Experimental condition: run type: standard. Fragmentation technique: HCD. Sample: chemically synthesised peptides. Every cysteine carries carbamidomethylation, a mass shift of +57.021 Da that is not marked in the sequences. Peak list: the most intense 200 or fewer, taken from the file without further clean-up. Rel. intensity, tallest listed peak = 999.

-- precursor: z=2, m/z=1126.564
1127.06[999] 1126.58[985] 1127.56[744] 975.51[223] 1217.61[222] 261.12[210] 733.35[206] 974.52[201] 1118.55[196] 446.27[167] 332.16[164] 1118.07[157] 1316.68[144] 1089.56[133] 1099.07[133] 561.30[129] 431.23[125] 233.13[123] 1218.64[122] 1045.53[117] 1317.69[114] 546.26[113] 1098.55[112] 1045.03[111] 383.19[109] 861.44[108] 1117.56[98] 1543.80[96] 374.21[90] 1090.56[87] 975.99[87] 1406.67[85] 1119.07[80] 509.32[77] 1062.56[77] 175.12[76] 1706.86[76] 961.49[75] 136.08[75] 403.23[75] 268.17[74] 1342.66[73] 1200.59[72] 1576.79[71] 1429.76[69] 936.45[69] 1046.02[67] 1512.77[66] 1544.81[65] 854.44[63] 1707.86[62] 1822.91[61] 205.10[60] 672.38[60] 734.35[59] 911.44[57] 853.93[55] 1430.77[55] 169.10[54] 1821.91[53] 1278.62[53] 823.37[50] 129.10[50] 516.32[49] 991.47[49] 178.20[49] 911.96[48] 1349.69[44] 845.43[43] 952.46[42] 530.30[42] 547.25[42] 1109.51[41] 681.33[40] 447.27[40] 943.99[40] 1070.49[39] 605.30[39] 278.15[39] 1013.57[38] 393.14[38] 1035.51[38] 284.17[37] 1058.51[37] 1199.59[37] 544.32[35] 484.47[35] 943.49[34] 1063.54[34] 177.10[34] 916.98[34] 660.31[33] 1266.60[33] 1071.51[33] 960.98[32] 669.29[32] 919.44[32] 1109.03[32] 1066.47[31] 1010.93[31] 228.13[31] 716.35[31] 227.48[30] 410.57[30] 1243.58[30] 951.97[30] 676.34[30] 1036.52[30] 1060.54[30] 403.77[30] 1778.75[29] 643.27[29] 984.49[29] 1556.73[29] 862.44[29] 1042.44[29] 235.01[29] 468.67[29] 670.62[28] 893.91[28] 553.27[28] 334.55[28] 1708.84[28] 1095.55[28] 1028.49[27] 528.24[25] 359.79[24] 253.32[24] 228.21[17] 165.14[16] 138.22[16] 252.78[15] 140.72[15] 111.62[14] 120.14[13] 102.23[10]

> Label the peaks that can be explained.
175.12 y1 +R | 446.27 y4 +TAV | 561.30 y5 +D | 676.34 y6 +D | 733.35 y7 +G | 861.44 y8 +K | 974.52 y9 +L | 1089.56 y10 +D | 1217.61 y11 +Q | 1316.68 y12 +V | 1429.76 y13 +L | 1543.80 y14 +N | 1706.86 y15 +Y | 853.93 y15++ | 1821.91 y16 +D | 911.44 y16++ | 960.98 y17++ +V | 1045.03 y19++ +PA | 261.12 b2 +YP | 332.16 b3 +A | 431.23 b4 +V | 546.26 b5 +D | 823.37 b7 +YN | 936.45 b8 +L | 1035.51 b9 +V | 1278.62 b11 +QD | 1576.79 b14 +LKG | 1199.59 y11-H2O | 1200.59 y11-NH3 | 845.43 y15-NH3++ | 951.97 y17-H2O++ | 952.46 y17-NH3++ | 528.24 b5-H2O | 919.44 b8-NH3 | 233.13 a2 | 403.23 a4 | 1117.56 precursor-H2O++ | 1118.07 precursor-NH3++ | 169.10 internal-PA | 228.13 internal-NL | 268.17 internal-PAV | 383.19 internal-PAVD | 393.14 internal-DYN | 136.08 Imm-Y | 447.27 y4 13C | 734.35 y7 13C | 862.44 y8 13C | 1036.52 b9 13C | 1045.53 y19++ 13C | 1046.02 y19++ 13C2 | 1090.56 y10 13C | 1317.69 y12 13C | 1430.77 y13 13C | 1544.81 y14 13C | 1707.86 y15 13C | 1822.91 y16 13C

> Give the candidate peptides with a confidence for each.
YPAVDYNLVQDLKGDDTAVR
Posterior probability: 99%

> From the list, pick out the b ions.
b2, b3, b4, b5, b7, b8, b9, b11 and b14.

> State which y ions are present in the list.
y1, y4, y5, y6, y7, y8, y9, y10, y11, y12, y13, y14, y15, y16, y17 and y19.